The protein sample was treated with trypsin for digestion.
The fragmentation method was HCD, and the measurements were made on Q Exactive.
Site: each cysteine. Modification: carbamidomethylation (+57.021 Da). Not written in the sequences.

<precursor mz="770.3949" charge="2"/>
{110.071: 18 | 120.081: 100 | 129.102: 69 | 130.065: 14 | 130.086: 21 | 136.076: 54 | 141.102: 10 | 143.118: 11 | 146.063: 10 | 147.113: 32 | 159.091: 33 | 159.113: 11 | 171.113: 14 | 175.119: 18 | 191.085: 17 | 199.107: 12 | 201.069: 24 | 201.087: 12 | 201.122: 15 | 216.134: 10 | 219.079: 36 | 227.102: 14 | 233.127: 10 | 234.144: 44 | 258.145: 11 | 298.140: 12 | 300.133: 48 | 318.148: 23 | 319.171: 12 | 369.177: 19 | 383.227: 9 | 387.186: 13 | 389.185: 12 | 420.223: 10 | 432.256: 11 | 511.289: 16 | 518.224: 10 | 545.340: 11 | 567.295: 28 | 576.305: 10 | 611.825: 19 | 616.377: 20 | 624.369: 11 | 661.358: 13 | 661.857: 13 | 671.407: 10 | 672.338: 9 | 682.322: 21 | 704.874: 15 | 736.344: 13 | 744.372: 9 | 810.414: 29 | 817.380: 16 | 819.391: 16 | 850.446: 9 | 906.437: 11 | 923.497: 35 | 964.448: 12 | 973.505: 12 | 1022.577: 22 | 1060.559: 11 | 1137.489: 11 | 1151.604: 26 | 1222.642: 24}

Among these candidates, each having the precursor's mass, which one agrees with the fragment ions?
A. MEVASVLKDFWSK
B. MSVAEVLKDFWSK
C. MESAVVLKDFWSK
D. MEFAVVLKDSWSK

MSVAEVLKDFWSK, candidate B.

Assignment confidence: very high
Ions assigned:
  120.08 Imm-F
  129.10 y1-H2O
  130.09 y1-NH3
  143.12 internal VA-CO
  147.11 y1
  159.09 Imm-W
  171.11 internal VA
  191.09 a2
  201.07 b2-H2O
  201.09 internal AE
  216.13 y2-H2O
  219.08 b2
  234.14 y2
  258.15 internal SVA
  300.13 b3-H2O
  318.15 b3
  387.19 internal SVAE
  389.19 b4
  420.22 y3
  518.22 b5
  567.30 y4
  576.31 y9++
  611.83 y10++
  661.36 y11++
  661.86 y11++ 13C
  682.32 y5
  704.87 y12++
  810.41 y6
  923.50 y7
  973.51 b9
  1151.60 y9
  1222.64 y10